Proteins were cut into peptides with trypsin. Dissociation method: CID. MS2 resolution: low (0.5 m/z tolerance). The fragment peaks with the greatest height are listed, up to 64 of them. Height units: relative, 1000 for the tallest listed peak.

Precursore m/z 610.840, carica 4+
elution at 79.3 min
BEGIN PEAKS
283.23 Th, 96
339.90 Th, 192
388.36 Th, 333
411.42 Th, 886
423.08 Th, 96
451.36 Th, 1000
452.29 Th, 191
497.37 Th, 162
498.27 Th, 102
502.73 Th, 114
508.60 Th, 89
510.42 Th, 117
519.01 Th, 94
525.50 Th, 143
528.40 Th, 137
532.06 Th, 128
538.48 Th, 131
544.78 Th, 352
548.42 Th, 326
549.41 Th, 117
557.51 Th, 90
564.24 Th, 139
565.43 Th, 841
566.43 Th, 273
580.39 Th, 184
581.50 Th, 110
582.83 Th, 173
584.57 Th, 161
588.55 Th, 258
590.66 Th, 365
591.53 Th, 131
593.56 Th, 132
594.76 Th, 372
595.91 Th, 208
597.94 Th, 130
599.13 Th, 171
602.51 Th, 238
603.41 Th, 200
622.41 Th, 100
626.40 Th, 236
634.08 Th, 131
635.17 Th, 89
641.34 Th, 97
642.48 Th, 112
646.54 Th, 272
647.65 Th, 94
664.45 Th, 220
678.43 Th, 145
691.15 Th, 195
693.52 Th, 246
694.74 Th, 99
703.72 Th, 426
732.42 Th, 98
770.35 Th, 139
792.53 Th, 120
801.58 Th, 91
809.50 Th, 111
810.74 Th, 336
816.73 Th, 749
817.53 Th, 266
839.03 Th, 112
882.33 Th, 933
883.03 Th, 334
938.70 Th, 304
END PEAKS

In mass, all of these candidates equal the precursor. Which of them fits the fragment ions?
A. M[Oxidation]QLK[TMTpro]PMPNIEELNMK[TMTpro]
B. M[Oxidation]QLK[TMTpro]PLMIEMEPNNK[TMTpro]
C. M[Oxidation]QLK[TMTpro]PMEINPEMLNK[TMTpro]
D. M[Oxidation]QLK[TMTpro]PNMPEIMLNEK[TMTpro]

C = M[Oxidation]QLK[TMTpro]PMEINPEMLNK[TMTpro]. Series b and y, matched ions: 10 for A, 11 for B, 14 for C and 8 for D.

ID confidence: good
Also possible: MQLK[TMTpro]PM[Oxidation]EINPEMLNK[TMTpro] [speculative]
Assigned peaks (top candidate): 451.36 = y1, 882.33 = b12++, 411.42 = b4++, 565.43 = y2, 816.73 = b11++, 703.72 = b9++, 810.74 = y11++, 938.70 = y5 or b13++, 566.43 = y2 M+1, 646.54 = b8++, 452.29 = y1 M+1, 678.43 = y3, 525.50 = b6++, 792.53 = y4-NH3, 809.50 = y4